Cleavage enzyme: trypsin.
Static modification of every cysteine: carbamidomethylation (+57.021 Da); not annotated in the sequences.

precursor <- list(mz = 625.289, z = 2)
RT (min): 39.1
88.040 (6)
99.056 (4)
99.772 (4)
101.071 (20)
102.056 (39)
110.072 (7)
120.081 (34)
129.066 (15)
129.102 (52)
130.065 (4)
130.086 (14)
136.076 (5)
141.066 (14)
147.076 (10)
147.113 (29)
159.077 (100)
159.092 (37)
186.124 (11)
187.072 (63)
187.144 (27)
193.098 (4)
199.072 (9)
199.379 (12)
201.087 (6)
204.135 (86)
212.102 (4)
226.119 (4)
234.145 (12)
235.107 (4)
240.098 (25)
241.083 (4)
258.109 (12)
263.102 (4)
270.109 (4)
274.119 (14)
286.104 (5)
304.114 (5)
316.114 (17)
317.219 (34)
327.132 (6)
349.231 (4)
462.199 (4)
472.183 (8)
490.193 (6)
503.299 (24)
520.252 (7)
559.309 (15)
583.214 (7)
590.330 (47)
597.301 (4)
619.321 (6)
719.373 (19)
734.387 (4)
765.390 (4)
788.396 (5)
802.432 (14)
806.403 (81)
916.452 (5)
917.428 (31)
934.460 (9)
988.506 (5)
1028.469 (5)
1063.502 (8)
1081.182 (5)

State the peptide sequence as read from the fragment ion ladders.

A neutral mass of 1248.563 Da follows from the precursor at m/z 625.289 with charge 2+.

y fragments, read from the C-terminus, starting with one water and one proton (19.018):
y1 147.113: +128.095 = K
y2 204.135: +57.022 = G
y3 317.219: +113.084 = L/I
y4 503.299: +186.080 = W
y5 590.330: +87.031 = S
y6 719.373: +129.043 = E
y7 806.403: +87.030 = S
y8 934.460: +128.057 = Q
y9 1063.502: +129.042 = E
Going from the last y ion to the whole peptide (MH+): 186.07 = possibly W, or A + D, or E + G

The b-ion series, read from the N-terminus, with a start of 1.007 (one proton):
b 187.072: +186.065 = possibly W, or A + D, or E + G
b 316.114: +129.042 = E

These singly charged ions give only part of the sequence: (186.065 Da)EQSESWLGK. L stands for leucine or isoleucine, which have the same mass.

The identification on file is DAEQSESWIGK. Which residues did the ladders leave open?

- DA: calculated 186.064, observed 186.065
Calculated mass 1248.562 Da; observed 1248.563 Da.

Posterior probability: 99%
Fragment annotation:
a1: 88.04
Q immonium: 101.07
E immonium: 102.06
y1-H2O: 129.10
y1-NH3: 130.09
y1: 147.11
a2: 159.08
W immonium: 159.09
y2-H2O: 186.12
b2: 187.07
int. AE: 201.09
y2: 204.14
int. EQ-H2O: 240.10
int. EQ: 258.11
int. SW: 274.12
int. SES-H2O: 286.10
int. SES: 304.11
b3: 316.11
y3: 317.22
int. SESW: 490.19
y4: 503.30
y5: 590.33
y6: 719.37
y7-H2O: 788.40
y7: 806.40
y8-H2O: 916.45
y8: 934.46
y9: 1063.50